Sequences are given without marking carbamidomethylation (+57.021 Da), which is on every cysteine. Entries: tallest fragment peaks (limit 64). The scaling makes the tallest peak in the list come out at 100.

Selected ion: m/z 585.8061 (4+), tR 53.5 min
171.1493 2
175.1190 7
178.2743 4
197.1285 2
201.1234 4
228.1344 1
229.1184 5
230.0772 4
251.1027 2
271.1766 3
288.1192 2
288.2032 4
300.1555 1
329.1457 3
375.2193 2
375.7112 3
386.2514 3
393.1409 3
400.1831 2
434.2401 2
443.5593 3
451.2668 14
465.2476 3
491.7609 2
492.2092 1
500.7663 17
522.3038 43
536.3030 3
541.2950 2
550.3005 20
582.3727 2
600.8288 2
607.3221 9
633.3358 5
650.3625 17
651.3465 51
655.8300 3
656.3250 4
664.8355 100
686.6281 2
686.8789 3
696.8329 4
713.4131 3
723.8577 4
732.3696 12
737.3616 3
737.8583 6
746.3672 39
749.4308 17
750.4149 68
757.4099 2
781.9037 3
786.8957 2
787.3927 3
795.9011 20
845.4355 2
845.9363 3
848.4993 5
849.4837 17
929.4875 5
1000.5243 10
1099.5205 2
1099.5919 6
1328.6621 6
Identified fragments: y1 = 175.1190 | y2 = 288.2032 | y3 = 451.2668 | y4 = 522.3038 | y5 = 651.3465 | y6 = 750.4149 | y6^2+ = 375.7112 | y7 = 849.4837 | b3 = 386.2514 | b5 = 582.3727 | b6 = 713.4131 | b8 = 929.4875 | b8^2+ = 465.2476 | b9 = 1000.5243 | b9^2+ = 500.7663 | b10 = 1099.5919 | b10^2+ = 550.3005 | b11^2+ = 607.3221 | b12 = 1328.6621 | b12^2+ = 664.8355 | b12^3+ = 443.5593 | b13^2+ = 746.3672 | b14^2+ = 795.9011 | b15^2+ = 845.4355 | y2-17 = 271.1766 | y3-17 = 434.2401 | b9-18^2+ = 491.7609 | b10-18^2+ = 541.2950 | b12-18^2+ = 655.8300 | b12-17^2+ = 656.3250 | b13-18^2+ = 737.3616 | b13-17^2+ = 737.8583 | b14-18^2+ = 786.8957 | b14-17^2+ = 787.3927 | int PV = 197.1285 | int VQ[Deamidated]-28 = 201.1234 | int VQ[Deamidated] = 229.1184 | int ND = 230.0772 | int SEA = 288.1192 | int EAV = 300.1555 | int VND = 329.1457 | int NDY = 393.1409 | int AVND = 400.1831 | int VNDY = 492.2092 | b15^2+ isotope = 845.9363
Call: TKRPVMSEAVNDYVVQ[Deamidated]AYIR
Confidence in the match: confident, 98%
Alternatives: n/a
Elemental formula: C103H166N28O32S
Calculated mass: 2339.1944 Da
Precursor mass error: +0.4 ppm
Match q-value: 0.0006
Protein: DNA replication licensing factor MCM7 (MCM7, P38132)
Position in protein: 647-666
Organism: Saccharomyces cerevisiae
Neutral mass: 2339.195 Da
Order not shown by the fragments: T1-R3, P4-V5, S7-E8

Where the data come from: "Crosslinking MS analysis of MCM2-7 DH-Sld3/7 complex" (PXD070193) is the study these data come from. Sample species: Saccharomyces cerevisiae. Crosslinking mass spectrometry was used to check the 3D organisation of the phosphorylated MCM2-7 double hexamer bound to Sld3-Sld7, especially the flexible Sld3/7 regions, in support of cryo-EM models. A single BS3-crosslinked preparation was digested and fractionated by size exclusion chromatography, and each fraction was analysed by LC-MS/MS, with some fractions injected twice. Proteins were cut into peptides with trypsin. Acquisition instrument: Orbitrap Fusion Lumos.